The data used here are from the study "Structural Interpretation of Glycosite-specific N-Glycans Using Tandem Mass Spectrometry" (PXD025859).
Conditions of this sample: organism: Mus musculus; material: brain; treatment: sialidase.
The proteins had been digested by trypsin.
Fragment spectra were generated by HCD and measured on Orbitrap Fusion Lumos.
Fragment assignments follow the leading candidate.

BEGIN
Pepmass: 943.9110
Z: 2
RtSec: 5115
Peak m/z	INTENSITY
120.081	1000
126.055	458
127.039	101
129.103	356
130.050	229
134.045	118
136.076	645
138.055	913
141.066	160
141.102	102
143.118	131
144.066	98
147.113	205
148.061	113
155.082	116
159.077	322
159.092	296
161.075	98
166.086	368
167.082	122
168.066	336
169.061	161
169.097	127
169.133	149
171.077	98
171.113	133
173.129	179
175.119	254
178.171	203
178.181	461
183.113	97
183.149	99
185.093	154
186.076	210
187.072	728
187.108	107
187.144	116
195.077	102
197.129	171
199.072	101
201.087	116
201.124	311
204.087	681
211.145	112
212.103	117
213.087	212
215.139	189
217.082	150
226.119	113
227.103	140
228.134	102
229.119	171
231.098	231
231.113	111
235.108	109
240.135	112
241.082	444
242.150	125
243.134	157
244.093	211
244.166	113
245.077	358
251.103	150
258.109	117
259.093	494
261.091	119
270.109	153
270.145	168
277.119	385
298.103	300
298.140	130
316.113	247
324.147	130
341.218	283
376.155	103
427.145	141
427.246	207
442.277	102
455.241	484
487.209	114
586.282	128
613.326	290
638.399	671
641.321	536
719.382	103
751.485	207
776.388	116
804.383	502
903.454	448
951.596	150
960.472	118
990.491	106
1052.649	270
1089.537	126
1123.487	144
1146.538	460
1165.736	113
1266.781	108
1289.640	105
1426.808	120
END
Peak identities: 166.086 is y1, 455.241 is b4, 641.321 is b5, 804.383 is b6, 903.454 is b7, 960.472 is b8, 1146.538 is b10, 277.119 is y2-H2O, 427.246 is a4, 613.326 is a5, 776.388 is a6, 244.093 is int GEG, 298.103 is int EEG-H2O, 316.113 is int EEG, 487.209 is int HWY, 586.282 is int VHWY, 120.081 is immonium F, 136.076 is immonium Y, 159.092 is immonium W
Call: AFVHWYVGEGMEEGEF
Chance of being right: 0.99
Alternatives: none in contention
Modifications: none
Elemental formula: C88H115N19O26S
Error: +4.9 ppm
Backbone bonds with an ion: 7 of 15
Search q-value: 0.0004
Residues the ladder does not order: A1-H4, E9-G10, M11-E15